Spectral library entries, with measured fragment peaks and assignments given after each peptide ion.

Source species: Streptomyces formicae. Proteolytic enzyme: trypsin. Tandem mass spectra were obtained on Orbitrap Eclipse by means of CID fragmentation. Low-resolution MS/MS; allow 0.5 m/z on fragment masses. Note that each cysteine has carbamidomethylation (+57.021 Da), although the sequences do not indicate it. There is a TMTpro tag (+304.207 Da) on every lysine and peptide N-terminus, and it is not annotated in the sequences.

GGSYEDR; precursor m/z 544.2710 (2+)
158.02 2
174.13 1
175.11 22 y1
230.15 3
255.17 1
272.08 2 y2-H2O
273.08 7 y2-NH3
285.05 12
290.15 60 y2
362.20 4 b1
384.18 2
402.19 2
488.14 2
491.16 2
491.75 26
492.20 2
495.24 2
495.57 2
496.05 3
498.27 3
500.28 3
506.23 5 b3
509.12 12
509.61 6
512.56 3
513.18 4
516.30 4
517.22 2
518.22 2
521.16 2
522.06 2
522.58 2
523.16 3
526.30 22
527.28 4
529.22 3
534.06 2
535.27 53 p-H2O++
535.91 1
669.39 9 b4 or y5
726.38 4 y6
770.43 3 a5
798.42 100 b5
799.35 3 b5 isotope
803.40 37
804.21 2
856.34 2
858.40 7
912.56 1
913.42 83 b6
914.40 5 b6 isotope
926.43 7
927.40 30
928.44 13
929.40 19
930.02 1
930.42 47
931.42 32
932.44 21
933.40 20
956.29 1
957.43 3
958.34 2
961.48 2
Confidence: 98%